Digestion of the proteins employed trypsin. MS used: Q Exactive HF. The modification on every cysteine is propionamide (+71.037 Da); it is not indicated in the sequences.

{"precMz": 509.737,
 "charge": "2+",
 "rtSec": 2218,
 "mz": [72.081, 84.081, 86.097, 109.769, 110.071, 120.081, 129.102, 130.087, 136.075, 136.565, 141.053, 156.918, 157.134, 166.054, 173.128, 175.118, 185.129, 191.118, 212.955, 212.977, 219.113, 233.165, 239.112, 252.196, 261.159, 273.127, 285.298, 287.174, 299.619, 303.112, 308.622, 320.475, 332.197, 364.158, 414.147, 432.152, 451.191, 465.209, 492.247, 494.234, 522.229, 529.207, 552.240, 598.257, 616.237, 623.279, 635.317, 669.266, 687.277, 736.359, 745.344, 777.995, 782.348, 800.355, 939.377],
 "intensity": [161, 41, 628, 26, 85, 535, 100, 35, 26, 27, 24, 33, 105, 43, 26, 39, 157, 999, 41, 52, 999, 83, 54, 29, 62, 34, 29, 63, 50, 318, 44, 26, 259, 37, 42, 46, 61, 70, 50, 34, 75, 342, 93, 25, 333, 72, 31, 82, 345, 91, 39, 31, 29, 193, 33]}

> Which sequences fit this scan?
{"AFLASPEHM[Oxidation]": "very high"}

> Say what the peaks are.
191.118 a2, 219.113 b2, 86.097 imm L/I, 120.081 imm F, 687.277 y6, 529.207 y4, 616.237 y5, 303.112 y2, 332.197 b3, 800.355 y7, 185.129 int(LA), 157.134 int(LA-CO), 552.240 y5-CH4SO, 736.359 y7-CH4SO, 110.071 imm H, 233.165 int(FL-CO), 669.266 y6-H2O, 623.279 y6-CH4SO, 465.209 y8-H2O²⁺, 261.159 int(FL), 451.191 int(SPEH), 239.112 y2-CH4SO, 299.619 y5-H2O²⁺, 432.152 y3, 308.622 y5²⁺, 166.054 y1, 414.147 y3-H2O, 782.348 y7-H2O

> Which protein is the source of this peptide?
Glutathione S-transferase P (GSTP1, P28801), residues 192 to 200.

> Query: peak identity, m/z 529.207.
mz=529.207; ion=y4; description=the last 4 residues (PEHM), charge 1+

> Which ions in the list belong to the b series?
b2 and b3.